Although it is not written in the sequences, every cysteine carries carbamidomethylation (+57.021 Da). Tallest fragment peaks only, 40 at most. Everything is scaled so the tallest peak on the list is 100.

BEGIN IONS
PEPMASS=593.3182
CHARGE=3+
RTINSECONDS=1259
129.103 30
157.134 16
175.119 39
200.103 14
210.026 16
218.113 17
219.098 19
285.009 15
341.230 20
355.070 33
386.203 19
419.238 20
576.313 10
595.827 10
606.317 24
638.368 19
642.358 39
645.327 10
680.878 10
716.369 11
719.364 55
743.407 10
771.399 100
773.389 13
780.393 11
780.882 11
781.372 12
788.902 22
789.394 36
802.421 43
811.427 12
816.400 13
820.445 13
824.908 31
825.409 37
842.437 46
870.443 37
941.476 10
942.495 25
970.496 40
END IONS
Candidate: AIRPENRAPGAGLGQDR
Confidence in the match: near certain, 99%
Mods: none; Chemical formula: C73H124N28O24; Source protein: Emerin (EMD, P50402); Species: Homo sapiens; Precursor neutral mass: 1776.933 Da; Residues the ladder does not order: A1-R3, P4-E5, N6-R7, L13-G14, Q15-D16
What each peak is: y14^2 at 719.364; b16^2 at 802.421; y1 at 175.119; y9 at 870.443; y12^2 at 606.317; y15-NH3^2 at 788.902; b7^2 at 419.238; b3 at 341.230; a2 at 157.134; y8 at 773.389; b7-NH3 at 820.445; y7 at 716.369; y6 at 645.327; b12^2 at 595.827; y10 at 941.476; b14^2 at 680.878
Likely also present: RVEASVEAQAQ, charge 2, m/z 594.31; its peaks: y2 at 218.113; b6 at 642.358; b7 at 771.399; b8 at 842.437; b9 at 970.496

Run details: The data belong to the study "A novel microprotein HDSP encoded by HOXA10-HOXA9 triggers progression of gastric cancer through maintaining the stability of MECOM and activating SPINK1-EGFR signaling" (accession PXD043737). Organism(s): Homo sapiens. The protease used was trypsin. Instrument: Q Exactive HF; fragmentation: HCD.